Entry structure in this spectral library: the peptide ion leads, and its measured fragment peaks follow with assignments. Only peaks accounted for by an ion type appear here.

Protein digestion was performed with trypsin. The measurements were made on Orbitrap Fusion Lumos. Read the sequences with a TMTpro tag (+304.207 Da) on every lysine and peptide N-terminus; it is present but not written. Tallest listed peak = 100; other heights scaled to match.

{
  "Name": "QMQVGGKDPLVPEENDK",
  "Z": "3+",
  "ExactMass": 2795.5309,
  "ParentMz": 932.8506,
  "peak_list": {"305.214": [9, "tag ion"], "433.273": [21, "b1"], "451.320": [29, "y1"], "564.315": [6, "b2"], "566.345": [10, "y2"], "662.379": [7, "y3-H2O"], "664.376": [5, "a3"], "680.390": [12, "y3"], "692.371": [20, "b3"], "726.909": [77, "b8++"], "791.441": [13, "b4"], "809.434": [13, "y4"], "831.976": [45, "b10++"], "881.510": [34, "b11++"], "1035.526": [100, "y6"], "1134.598": [9, "y7"], "1344.729": [24, "y9"], "1452.807": [10, "b8"]}
}
Confidence in the match: firm, 99%

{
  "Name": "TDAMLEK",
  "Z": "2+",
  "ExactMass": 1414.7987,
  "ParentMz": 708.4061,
  "peak_list": {"305.214": [31, "tag ion"], "406.262": [25, "b1"], "451.319": [65, "y1"], "493.296": [5, "a2"], "521.288": [100, "b2"], "562.351": [5, "y2-H2O"], "580.362": [48, "y2"], "592.325": [46, "b3"], "693.446": [48, "y3"], "695.370": [14, "a4"], "699.400": [13, "p-H2O++"], "723.366": [72, "b4"], "808.454": [10, "a5"], "824.485": [24, "y4"], "836.450": [57, "b5"], "895.522": [50, "y5"], "937.497": [8, "a6"], "965.492": [65, "b6"], "1010.550": [25, "y6"]}
}
Confidence in the match: firm, 99%

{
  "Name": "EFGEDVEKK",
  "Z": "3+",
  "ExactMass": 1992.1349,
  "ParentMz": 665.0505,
  "peak_list": {"305.214": [39, "tag ion"], "434.256": [83, "b1"], "442.313": [22, "y2++"], "451.320": [67, "y1"], "506.836": [26, "y3++"], "556.369": [66, "y4++"], "581.324": [23, "b2"], "706.913": [28, "y7++"], "767.388": [24, "b4"], "771.915": [20, "b8++"], "780.447": [47, "y8++"], "882.414": [100, "b5"], "1110.530": [34, "b7"]}
}
Confidence in the match: firm, 99%

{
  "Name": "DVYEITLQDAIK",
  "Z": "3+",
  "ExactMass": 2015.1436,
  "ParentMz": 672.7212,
  "peak_list": {"136.075": [16, "immonium Y"], "244.092": [17, "internal QD"], "357.176": [16, "internal LQD"], "420.240": [10, "b1"], "451.319": [100, "y1"], "519.307": [30, "b2"], "564.402": [34, "y2"], "635.438": [32, "y3"], "682.369": [50, "b3"], "750.466": [27, "y4"], "811.411": [96, "b4"], "924.496": [33, "b5"], "1007.533": [25, "b6-H2O"], "1025.546": [21, "b6"]}
}
Confidence in the match: firm, 99%